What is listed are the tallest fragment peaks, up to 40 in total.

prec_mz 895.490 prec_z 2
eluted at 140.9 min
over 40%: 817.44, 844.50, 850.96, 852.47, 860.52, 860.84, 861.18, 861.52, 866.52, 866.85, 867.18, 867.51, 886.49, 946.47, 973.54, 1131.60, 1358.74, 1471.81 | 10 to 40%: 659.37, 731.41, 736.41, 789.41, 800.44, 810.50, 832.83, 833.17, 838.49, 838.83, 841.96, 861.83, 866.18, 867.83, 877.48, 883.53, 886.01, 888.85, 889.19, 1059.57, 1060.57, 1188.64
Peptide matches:
1. VISAKTMLESAGGLIQTA, 99%
Monoisotopic mass: 1788.9655 Da | Intensity explained: 46% | Bond coverage: 11 of 17 | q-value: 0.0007 | Protein: Talin-1 (TLN1, Q9Y490) | Measured neutral mass: 1788.965 Da
Assignments: y7 at 659.37; b7 at 731.41; b15(2+) at 736.41; y16(2+) at 789.41; b16(2+) at 800.44; y9 at 817.44; b17-H2O(2+) at 841.96; b8 at 844.50; b17(2+) at 850.96; parent-H2O(2+) at 886.49; y10 at 946.47; b9 at 973.54; y11 at 1059.57; b10 at 1060.57; b11 at 1131.60; b12 at 1188.64; b14 at 1358.74; b15 at 1471.81

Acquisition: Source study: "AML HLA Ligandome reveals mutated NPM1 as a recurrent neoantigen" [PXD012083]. Organism of origin: Homo sapiens. Recorded for this sample: material: peripheral blood mononuclear cells; clinical group: acute myeloid leukemia; extract: HLA-bound peptides (immunoprecipitation). Digestion enzyme: none used. Ions fragmented via CID.